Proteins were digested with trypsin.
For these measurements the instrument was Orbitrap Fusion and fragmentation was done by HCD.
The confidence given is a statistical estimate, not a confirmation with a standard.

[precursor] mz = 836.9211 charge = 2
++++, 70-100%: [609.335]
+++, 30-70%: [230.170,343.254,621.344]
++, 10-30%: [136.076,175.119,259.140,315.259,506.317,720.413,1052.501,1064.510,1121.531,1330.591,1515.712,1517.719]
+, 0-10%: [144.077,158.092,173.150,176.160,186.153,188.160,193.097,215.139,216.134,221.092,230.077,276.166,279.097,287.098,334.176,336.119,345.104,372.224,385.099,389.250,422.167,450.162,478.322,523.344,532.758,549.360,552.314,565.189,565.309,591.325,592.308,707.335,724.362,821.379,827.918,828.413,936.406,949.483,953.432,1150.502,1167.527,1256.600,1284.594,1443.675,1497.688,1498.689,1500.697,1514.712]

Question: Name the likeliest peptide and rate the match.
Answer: (tmt)-LYDVDNDGYITR 99%

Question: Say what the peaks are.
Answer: 136.076 is immonium Y; 158.092 is y1-NH3; 175.119 is y1; 193.097 is internal-GY-CO; 215.139 is internal-IT; 221.092 is internal-GY; 230.077 is internal-DN; 230.170 is intact tag; 259.140 is y2-NH3; 276.166 is y2; 279.097 is internal-YD; 287.098 is internal-NDG; 315.259 is a1; 334.176 is internal-GYI; 336.119 is internal-DGY; 343.254 is b1; 345.104 is internal-DND; 372.224 is y3-NH3; 389.250 is y3; 450.162 is internal-NDGY; 478.322 is a2; 506.317 is b2; 552.314 is y4; 591.325 is y5-H2O; 592.308 is y5-NH3; 609.335 is y5; 621.344 is b3; 707.335 is y6-NH3; 720.413 is b4; 724.362 is y6; 821.379 is y7-NH3; 827.918 is prec-H2O 2+; 828.413 is prec-NH3 2+; 936.406 is y8-NH3; 949.483 is b6; 953.432 is y8; 1052.501 is y9; 1064.510 is b7; 1121.531 is b8; 1150.502 is y10-NH3; 1167.527 is y10; 1256.600 is a9; 1284.594 is b9; 1330.591 is y11

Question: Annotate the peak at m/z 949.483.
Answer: Identity of m/z 949.483: b6 - the first 6 residues (LYDVDN), charge 1+.

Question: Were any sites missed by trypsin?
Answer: Missed cleavages: none.

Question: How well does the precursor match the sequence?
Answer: Calculated m/z: 836.9226; error: -1.8 ppm.